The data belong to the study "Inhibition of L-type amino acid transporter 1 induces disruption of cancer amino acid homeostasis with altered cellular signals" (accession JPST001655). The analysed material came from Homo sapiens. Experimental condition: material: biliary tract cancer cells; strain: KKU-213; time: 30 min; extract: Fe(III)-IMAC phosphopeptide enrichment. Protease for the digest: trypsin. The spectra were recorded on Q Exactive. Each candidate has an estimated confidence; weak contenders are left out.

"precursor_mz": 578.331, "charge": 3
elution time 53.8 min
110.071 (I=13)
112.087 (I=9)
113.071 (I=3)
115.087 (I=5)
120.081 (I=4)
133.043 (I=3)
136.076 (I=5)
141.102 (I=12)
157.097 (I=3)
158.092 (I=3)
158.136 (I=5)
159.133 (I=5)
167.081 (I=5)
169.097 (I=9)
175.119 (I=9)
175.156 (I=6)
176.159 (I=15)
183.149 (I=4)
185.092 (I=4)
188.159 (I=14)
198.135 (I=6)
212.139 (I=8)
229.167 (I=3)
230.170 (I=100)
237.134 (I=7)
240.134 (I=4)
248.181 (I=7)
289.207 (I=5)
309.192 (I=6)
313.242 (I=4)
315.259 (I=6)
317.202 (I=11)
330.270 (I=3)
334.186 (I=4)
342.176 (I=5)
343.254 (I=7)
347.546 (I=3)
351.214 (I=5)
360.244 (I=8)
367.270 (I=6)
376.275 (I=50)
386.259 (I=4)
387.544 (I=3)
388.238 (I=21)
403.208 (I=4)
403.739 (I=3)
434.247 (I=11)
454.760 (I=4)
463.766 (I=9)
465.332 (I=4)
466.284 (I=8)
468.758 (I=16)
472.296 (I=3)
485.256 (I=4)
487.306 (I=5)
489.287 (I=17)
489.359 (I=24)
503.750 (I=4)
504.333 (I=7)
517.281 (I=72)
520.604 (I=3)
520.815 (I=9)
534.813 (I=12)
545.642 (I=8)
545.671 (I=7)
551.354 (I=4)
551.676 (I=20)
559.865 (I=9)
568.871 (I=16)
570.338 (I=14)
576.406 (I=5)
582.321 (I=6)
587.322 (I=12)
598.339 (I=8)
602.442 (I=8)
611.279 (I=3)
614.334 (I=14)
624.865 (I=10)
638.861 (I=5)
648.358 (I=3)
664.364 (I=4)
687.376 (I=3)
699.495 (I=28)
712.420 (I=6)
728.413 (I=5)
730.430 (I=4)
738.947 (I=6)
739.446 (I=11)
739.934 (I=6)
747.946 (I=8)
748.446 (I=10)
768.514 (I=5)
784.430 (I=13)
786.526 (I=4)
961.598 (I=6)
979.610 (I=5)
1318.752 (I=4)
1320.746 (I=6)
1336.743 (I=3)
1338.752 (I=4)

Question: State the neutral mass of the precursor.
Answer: M = (m/z − 1.00728) × 3 = 1731.971 Da.

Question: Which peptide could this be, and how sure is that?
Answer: [TMT6plex]-SAEPPRS[Phospho]PLLK[TMT6plex] (confidence 0.99)

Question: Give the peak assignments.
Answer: 112.087: immonium R-17; 230.170: intact tag; 289.207: a1; 317.202: b1; 351.214: internal PPR; 360.244: a2; 376.275: y1; 388.238: b2; 434.247: b6^2+; 468.758: b7-98^2+; 489.287: a3; 489.359: y2; 517.281: b3; 545.671: precursor-98^3+; 559.865: y8-98^2+; 602.442: y3; 614.334: b4; 664.364: y9-18^2+; 699.495: y4; 768.514: y5-98

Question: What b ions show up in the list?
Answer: b1, b2, b3, b4 and b6.

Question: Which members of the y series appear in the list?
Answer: y1, y2, y3 and y4.

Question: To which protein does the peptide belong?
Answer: Microtubule-associated serine/threonine-protein kinase 4 (MAST4, O15021), residues 1432 to 1442; it is shared, with other genes numbering 2.